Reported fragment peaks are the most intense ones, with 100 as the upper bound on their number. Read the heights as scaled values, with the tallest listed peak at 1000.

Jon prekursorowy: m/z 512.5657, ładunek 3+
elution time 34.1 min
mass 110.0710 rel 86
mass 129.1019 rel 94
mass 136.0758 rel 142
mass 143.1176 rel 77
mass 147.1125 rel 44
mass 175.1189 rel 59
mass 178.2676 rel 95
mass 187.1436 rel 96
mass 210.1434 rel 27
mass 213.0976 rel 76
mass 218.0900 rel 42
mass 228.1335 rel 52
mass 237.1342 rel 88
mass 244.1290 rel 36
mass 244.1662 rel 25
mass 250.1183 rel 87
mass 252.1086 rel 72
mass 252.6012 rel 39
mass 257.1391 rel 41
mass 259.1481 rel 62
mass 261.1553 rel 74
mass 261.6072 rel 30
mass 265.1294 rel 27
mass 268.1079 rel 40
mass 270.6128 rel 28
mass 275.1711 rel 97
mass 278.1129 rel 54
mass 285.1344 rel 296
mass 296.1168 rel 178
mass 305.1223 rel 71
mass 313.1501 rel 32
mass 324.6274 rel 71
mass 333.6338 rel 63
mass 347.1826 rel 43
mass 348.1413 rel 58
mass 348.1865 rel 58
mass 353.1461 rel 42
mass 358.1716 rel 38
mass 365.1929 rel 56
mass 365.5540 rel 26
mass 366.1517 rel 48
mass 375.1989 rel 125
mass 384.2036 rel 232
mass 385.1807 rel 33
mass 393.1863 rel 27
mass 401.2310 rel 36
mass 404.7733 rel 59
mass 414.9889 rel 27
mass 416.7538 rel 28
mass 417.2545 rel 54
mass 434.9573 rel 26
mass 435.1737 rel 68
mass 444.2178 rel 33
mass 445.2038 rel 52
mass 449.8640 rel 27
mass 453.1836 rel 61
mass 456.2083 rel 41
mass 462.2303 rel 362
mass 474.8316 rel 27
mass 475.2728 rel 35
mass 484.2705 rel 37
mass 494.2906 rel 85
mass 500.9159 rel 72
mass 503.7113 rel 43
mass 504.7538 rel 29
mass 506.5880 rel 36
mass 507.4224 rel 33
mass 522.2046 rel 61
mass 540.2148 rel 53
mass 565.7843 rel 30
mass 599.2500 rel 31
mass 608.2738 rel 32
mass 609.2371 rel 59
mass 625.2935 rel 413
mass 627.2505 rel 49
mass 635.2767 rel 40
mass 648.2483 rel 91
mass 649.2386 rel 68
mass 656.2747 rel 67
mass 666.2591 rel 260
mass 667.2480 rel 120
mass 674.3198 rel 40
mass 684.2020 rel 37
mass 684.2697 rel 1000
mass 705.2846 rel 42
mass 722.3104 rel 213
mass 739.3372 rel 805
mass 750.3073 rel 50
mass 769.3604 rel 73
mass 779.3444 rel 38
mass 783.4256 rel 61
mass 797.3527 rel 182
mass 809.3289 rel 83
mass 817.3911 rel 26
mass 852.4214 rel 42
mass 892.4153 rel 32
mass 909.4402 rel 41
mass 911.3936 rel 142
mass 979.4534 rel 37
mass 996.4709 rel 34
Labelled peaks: y1 (147.1125); y2 (261.1553); y3 (375.1989); y4 (462.2303); y5 (625.2935); y5^2 (313.1501); y6 (739.3372); y7 (852.4214); y8 (909.4402); y9 (996.4709); b2 (252.1086); b3 (366.1517); b4 (453.1836); b5 (540.2148); b5^2 (270.6128); b6 (627.2505); b7 (684.2697); b8 (797.3527); b9 (911.3936); y1-H2O (129.1019); y2-NH3 (244.1290); y3-NH3 (358.1716); y4-H2O (444.2178); y4-NH3 (445.2038); y6-NH3 (722.3104); y8-NH3 (892.4153); y9-NH3 (979.4534); b3-H2O (348.1413); b4-H2O (435.1737); b4-H2O^2 (218.0900); b5-H2O (522.2046); b5-H2O^2 (261.6072); b6-H2O (609.2371); b6-H2O^2 (305.1223); b7-H2O (666.2591); b7-NH3 (667.2480); b7-H2O^2 (333.6338); b8-H2O (779.3444); a6 (599.2500); a7 (656.2747); a8 (769.3604); internal IN (228.1335); internal NY-CO (250.1183); internal NY (278.1129); immonium H (110.0710); immonium Y (136.0758)
Ranked matches:
  HNNSSSGINYSNNK - 99%
Mods: none
Chemical formula: C61H94N22O25
Precursor error: -0.5 ppm
Cleavages seen: 12 of 13
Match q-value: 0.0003
Organism: Saccharomyces cerevisiae
Precursor neutral mass: 1534.675 Da

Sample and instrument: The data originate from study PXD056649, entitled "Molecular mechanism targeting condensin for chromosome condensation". Biological source: Saccharomyces cerevisiae. Conditions of this sample: material: recombinant full-length Sgo1 with condensin holo-complex; treatment: BS3 crosslinking; extract: gel band, GluC then trypsin digest. Proteins were cut into peptides with trypsin. Recorded on Orbitrap Fusion Lumos.